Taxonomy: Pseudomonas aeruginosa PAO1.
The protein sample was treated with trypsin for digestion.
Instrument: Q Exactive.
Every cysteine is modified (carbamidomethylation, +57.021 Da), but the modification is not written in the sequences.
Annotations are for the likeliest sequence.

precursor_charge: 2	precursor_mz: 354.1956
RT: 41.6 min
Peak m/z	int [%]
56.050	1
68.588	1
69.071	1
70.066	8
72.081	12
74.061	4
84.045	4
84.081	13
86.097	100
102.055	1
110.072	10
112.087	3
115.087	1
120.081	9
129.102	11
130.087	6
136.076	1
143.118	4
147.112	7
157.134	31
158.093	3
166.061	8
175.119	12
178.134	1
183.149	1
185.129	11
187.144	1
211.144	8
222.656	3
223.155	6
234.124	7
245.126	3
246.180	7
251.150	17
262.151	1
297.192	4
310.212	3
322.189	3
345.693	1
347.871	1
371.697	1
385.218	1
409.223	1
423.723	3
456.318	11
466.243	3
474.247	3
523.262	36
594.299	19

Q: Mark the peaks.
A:
175.12: y1
262.15: y2
409.22: y3
466.24: y4
523.26: y5
594.30: y6
185.13: b2
158.09: y1-NH3
245.13: y2-NH3
157.13: a2
86.10: Imm-L/I
112.09: Imm-R-NH3
120.08: Imm-F

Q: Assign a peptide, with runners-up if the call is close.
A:
- LAGGFSR 0.99

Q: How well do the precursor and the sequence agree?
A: A theoretical m/z of 354.1954 puts the error at +0.6 ppm.

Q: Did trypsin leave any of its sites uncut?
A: None.